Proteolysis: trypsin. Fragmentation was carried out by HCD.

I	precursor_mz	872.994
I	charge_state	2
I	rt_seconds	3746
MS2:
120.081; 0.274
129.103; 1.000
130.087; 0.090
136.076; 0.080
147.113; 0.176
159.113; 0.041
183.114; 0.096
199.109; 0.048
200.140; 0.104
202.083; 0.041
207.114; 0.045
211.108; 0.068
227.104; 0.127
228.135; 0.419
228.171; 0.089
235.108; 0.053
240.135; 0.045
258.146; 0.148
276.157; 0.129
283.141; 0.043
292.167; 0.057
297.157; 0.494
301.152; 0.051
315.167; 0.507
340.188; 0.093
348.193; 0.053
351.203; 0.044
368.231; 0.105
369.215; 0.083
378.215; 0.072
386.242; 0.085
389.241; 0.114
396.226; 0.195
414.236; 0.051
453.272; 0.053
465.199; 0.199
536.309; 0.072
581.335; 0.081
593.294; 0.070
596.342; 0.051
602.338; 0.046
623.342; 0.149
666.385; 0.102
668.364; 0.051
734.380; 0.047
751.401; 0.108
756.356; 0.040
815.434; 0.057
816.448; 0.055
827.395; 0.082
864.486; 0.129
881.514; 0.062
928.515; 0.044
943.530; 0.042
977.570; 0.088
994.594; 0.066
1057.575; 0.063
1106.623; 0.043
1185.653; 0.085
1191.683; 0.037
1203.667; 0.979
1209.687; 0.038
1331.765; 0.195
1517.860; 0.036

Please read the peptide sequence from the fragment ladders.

Precursor record: m/z 872.994 | charge 2+ | neutral mass 1743.973 Da.

Here is the y series, read from the C-terminus and starting from water plus a proton (19.018):
y1 147.113: +128.095 = K
y2 276.157: +129.044 = E
y3 389.241: +113.084 = L/I
y4 536.309: +147.068 = F
y5 623.342: +87.033 = S
y6 751.401: +128.059 = Q
y7 864.486: +113.085 = L/I
y8 977.570: +113.084 = L/I
y9 1106.623: +129.053 = E
y10 1203.667: +97.044 = P
y11 1331.765: +128.098 = K
y(n) 1517.860: +186.095 = a gap, perhaps W, or S + V
Beyond the last y ion, up to the whole peptide (MH+): 227.12 = a gap, perhaps A + R, or L/I + N, or Q + V

Reading the b ions from the N-terminus, with a proton (1.007) as the start:
b2 228.135: +227.128 = a gap, perhaps A + R, or L/I + N, or Q + V
b3 315.167: +87.032 = S
b4 414.236: +99.069 = V
b(n) 881.514: +467.278 = a stretch of undetermined residues
b(n) 994.594: +113.080 = L/I
b(n) 1209.687: +215.093 = a gap, perhaps N + T, or Q + S

Reading, N- to C-terminus: {227.128}SVKPELLQSFLEK (unresolved stretches are given as masses). Any L could be I.

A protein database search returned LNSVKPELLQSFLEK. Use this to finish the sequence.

- LN: calculated 227.127, observed 227.128
The whole peptide comes to 1743.977 Da, against 1743.973 measured.

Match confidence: 0.99
Fragment ions:
ion	m/z
F immonium	120.081
y1-H2O	129.103
y1-NH3	130.087
y1	147.113
PE-CO internal	199.109
a2	200.140
NS internal	202.083
SF-CO internal	207.114
b2-NH3	211.108
PE internal	227.104
b2	228.135
VK internal	228.171
SF internal	235.108
y2-H2O	258.146
y2	276.157
NSV-H2O internal	283.141
b3-H2O	297.157
NSV internal	301.152
b3	315.167
PEL internal	340.188
SFL internal	348.193
a4	386.242
y3	389.241
b4-H2O	396.226
b4	414.236
PELL internal	453.272
y4	536.309
PELLQ internal	581.335
b11-H2O²⁺	596.342
y10²⁺	602.338
y5	623.342
y11²⁺	666.385
PELLQS internal	668.364
y6-NH3	734.380
y6	751.401
y7	864.486
b8	881.514
y8	977.570
b9	994.594
y9	1106.623
y10-H2O	1185.653
b11-H2O	1191.683
y10	1203.667
b11	1209.687
y11	1331.765
y13	1517.860